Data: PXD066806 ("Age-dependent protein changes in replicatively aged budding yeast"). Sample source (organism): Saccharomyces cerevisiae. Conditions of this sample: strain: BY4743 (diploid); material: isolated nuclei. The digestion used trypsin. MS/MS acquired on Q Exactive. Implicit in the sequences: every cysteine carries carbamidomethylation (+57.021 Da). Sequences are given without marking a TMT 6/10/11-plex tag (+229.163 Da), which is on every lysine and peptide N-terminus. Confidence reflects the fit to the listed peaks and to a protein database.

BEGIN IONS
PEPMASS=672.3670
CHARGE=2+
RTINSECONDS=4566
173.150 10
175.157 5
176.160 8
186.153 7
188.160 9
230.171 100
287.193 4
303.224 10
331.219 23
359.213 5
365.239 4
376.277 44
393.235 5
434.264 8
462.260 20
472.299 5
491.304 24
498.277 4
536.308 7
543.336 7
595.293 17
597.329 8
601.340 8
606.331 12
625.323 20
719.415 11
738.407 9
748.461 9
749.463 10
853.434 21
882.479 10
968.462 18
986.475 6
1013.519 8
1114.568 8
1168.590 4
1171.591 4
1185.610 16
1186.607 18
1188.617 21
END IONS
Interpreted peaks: {"230.171": "cleaved tag", "376.277": "y1", "491.304": "y2", "331.219": "b1", "853.434": "b5", "625.323": "b3", "462.260": "b2", "968.462": "b6", "606.331": "y3", "719.415": "y4", "303.224": "a1", "882.479": "y5", "738.407": "b4", "1013.519": "y6", "434.264": "a2", "597.329": "a3"}
Rank 1: TMYLDDK (prob. 99%)
Elemental formula: C54[13C]8H100N10[15N]2O18S
From protein: GTP-binding protein YPT6 (YPT6, Q99260)
Taxon: Saccharomyces cerevisiae
Neutral mass: 1342.719 Da